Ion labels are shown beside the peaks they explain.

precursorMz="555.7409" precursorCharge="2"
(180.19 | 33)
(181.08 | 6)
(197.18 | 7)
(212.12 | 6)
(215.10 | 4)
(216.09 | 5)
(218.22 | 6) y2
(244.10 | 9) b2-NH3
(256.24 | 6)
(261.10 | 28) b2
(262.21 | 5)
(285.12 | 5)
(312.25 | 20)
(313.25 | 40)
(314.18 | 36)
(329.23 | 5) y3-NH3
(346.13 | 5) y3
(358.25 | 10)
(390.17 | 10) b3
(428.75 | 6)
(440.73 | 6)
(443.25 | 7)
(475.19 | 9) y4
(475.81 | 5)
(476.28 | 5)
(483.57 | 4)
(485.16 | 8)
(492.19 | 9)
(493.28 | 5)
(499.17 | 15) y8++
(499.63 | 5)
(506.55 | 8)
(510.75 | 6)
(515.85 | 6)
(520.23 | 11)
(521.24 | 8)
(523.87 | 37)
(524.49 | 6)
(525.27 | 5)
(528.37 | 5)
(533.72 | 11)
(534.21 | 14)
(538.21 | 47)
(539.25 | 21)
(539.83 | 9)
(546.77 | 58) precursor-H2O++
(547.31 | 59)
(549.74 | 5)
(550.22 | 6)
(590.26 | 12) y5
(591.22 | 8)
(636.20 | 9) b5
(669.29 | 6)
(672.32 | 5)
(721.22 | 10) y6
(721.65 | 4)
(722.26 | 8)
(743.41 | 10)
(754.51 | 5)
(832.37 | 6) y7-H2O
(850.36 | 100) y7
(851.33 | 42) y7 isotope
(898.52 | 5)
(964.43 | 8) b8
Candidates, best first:
  LM(ox)EMDEQAK: 99%
Mods: oxidation on M2; Formula: C44H75N11O18S2; Monoisotopic mass: 1109.4733 Da; Mass error: -5.4 ppm; Explained intensity: 37%; Bonds covered: 8 of 8; Protein: Obg-like ATPase 1 (AB1Y20_012637, A0AB34IKV2); Location: 273-281; Organism: Prymnesium parvum; Measured neutral mass: 1109.467 Da; Order not fixed by the main ion series: none

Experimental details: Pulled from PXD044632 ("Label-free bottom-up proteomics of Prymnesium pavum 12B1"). Sample: Prymnesium parvum. Experimental condition: strain: 12B1; material: lyophilized cell pellet; extract: tryptic peptides (urea/SDS lysate). The protein sample was treated with trypsin for digestion. Fragmentation was carried out by CID, with Orbitrap Fusion as the instrument. The fragment scans are low resolution (about ±0.5 m/z).